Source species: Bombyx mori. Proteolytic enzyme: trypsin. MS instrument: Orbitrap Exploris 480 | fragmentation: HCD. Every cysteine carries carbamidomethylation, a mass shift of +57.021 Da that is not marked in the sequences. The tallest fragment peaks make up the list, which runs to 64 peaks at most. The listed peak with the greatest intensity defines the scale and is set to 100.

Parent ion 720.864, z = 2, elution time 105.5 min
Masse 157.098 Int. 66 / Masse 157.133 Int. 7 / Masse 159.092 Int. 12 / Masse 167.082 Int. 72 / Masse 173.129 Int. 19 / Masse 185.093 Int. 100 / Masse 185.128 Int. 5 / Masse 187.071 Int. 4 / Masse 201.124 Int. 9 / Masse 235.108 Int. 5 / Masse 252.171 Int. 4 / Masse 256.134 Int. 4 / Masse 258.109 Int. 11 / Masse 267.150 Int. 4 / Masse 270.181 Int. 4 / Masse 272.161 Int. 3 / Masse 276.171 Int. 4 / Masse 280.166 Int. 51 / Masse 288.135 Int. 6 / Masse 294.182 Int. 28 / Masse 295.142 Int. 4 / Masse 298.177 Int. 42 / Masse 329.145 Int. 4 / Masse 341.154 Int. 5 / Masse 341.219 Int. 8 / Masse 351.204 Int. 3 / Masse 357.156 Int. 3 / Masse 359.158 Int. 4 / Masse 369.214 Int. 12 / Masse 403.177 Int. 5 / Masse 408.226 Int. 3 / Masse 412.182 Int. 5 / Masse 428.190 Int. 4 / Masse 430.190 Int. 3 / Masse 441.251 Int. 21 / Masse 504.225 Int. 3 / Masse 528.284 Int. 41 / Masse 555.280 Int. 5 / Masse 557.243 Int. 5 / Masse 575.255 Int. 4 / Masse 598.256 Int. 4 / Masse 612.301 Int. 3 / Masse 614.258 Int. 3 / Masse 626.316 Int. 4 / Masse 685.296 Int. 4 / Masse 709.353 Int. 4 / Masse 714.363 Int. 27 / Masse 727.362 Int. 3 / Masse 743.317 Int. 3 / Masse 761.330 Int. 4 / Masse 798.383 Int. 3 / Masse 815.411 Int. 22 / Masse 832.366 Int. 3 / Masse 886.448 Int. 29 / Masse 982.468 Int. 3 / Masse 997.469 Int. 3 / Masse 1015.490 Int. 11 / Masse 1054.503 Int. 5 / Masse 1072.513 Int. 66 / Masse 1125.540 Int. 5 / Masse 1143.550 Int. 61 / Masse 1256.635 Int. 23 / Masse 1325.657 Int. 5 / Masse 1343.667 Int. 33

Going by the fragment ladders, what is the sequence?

The 2+ precursor at m/z 720.864 corresponds to a neutral mass of 1439.713 Da.

y ladder (C-terminus first), start = water + proton (19.018):
y2 294.182: +275.164 = perhaps F + K (order unknown)
y3 441.251: +147.069 = F
y4 528.284: +87.033 = S
y5 714.363: +186.079 = W
y6 815.411: +101.048 = T
y7 886.448: +71.037 = A
y8 1015.490: +129.042 = E
y9 1072.513: +57.023 = G
y10 1143.550: +71.037 = A
y11 1256.635: +113.085 = L/I
y12 1343.667: +87.032 = S
Delta (MH+ - last y): 97.05 = P

b fragments, read from the N-terminus, starting with one proton (1.007):
b2 185.093: +184.086 = perhaps P + S (order unknown)
b3 298.177: +113.084 = L/I
b4 369.214: +71.037 = A
b(n) 555.280: +186.066 = perhaps W, or A + D, or E + G (order unknown)
b(n) 626.316: +71.036 = A
b(n) 727.362: +101.046 = T

From these steps alone: PSLAGEATWSF[275.164 Da]. Each L may be isoleucine.

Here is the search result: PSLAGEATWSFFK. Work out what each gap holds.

The gap of 275.164 is FK, calculated 275.163.
Its calculated mass is 1439.709 Da, and the precursor gives 1439.713.

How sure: firm
Ions assigned:
* 157.098 = a2
* 157.133 = int(LA-CO)
* 159.092 = W immonium
* 167.082 = b2-H2O
* 173.129 = int(SL-CO)
* 185.093 = b2
* 185.128 = int(LA)
* 187.071 = int(GE)
* 201.124 = int(SL)
* 235.108 = int(SF)
* 258.109 = int(AGE)
* 270.181 = a3
* 272.161 = int(SLA)
* 276.171 = y2-H2O
* 280.166 = b3-H2O
* 288.135 = int(TW)
* 294.182 = y2
* 298.177 = b3
* 329.145 = int(AGEA)
* 341.219 = a4
* 351.204 = b4-H2O
* 359.158 = int(GEAT)
* 369.214 = b4
* 408.226 = b5-H2O
* 441.251 = y3
* 528.284 = y4
* 555.280 = b6
* 626.316 = b7
* 709.353 = b8-H2O
* 714.363 = y5
* 727.362 = b8
* 798.383 = y6-NH3
* 815.411 = y6
* 886.448 = y7
* 982.468 = b10-H2O
* 1015.490 = y8
* 1054.503 = y9-H2O
* 1072.513 = y9
* 1125.540 = y10-H2O
* 1143.550 = y10
* 1256.635 = y11
* 1325.657 = y12-H2O
* 1343.667 = y12